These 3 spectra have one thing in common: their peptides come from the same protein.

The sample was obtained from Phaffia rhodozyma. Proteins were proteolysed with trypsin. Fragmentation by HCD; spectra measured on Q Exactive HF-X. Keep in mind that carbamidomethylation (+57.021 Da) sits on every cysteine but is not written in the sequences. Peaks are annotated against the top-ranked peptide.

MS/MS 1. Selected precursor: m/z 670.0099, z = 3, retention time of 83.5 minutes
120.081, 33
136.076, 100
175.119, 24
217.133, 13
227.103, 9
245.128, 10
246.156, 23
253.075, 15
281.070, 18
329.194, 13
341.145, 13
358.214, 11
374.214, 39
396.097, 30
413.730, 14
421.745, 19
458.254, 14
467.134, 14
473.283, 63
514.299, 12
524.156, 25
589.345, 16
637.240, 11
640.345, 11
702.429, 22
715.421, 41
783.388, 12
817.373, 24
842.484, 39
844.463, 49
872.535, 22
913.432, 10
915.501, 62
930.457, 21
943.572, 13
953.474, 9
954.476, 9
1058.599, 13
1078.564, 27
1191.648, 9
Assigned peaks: y1 175.12, y2 246.16, y3 374.21, y4 473.28, y5 715.42, y5++ 358.21, y6 844.46, y7 915.50, y7++ 458.25, y8 1078.56, y9 1191.65, b2 245.13, b7 817.37, b8 930.46, y6-H2O++ 413.73, b8-NH3 913.43, a2 217.13, internal-PE 227.10, internal-PEN 341.15, imm(F) 120.08, imm(Y) 136.08
What it could be:
1. FPENSLELYAEK(gg)VQAR (prob. 99%)

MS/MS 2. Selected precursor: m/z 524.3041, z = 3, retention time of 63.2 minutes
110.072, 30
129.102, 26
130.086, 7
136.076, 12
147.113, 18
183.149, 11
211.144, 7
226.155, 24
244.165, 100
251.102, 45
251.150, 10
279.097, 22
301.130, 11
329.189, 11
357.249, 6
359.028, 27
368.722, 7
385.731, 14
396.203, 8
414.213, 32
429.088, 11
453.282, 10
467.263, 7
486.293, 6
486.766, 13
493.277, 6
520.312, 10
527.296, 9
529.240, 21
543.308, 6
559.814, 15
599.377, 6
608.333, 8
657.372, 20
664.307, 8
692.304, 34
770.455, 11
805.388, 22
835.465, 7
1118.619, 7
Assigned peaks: y1 147.11, y2 244.17, y4 486.29, y5 599.38, y6++ 368.72, y10 1118.62, y10++ 559.81, b3 453.28, b7 835.47, b8++ 486.77, b9++ 543.31, y1-H2O 129.10, y1-NH3 130.09, y2-H2O 226.16, internal-HILE 493.28, imm(H) 110.07
What it could be:
1. K(gg)PLPDAVHILEPK (prob. 99%)
Probably co-isolated: DYLHYIPK [z=2] - b2 279.10, y3 357.25, y4 520.31, b4 529.24, y5 657.37, b5 692.30, y6 770.46, b6 805.39

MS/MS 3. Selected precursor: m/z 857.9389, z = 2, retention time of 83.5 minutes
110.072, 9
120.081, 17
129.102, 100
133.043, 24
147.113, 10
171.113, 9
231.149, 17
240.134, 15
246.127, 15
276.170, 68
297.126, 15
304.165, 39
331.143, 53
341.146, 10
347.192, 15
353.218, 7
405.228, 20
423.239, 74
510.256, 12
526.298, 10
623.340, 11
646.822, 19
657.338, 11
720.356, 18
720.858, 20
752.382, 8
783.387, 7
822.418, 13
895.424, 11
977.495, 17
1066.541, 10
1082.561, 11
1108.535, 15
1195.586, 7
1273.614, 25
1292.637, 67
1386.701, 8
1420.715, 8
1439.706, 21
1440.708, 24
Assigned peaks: y1 147.11, y3 347.19, y4 510.26, y5 623.34, y6 752.38, y9 1066.54, y10 1195.59, y11 1292.64, y11++ 646.82, b2 276.17, b3 423.24, y1-H2O 129.10, b3-H2O 405.23, internal-PEN 341.15, imm(F) 120.08
What it could be:
1. FKFPENSLELYAEK (prob. 99%)

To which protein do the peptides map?
40S ribosomal protein S3 (A0A0F7SFI7).

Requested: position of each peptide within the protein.
FKFPENSLELYAEK (81-94), FPENSLELYAEKVQAR (83-98), KPLPDAVHILEPK (206-218).

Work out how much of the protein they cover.
12% of the sequence (31 out of 267 residues).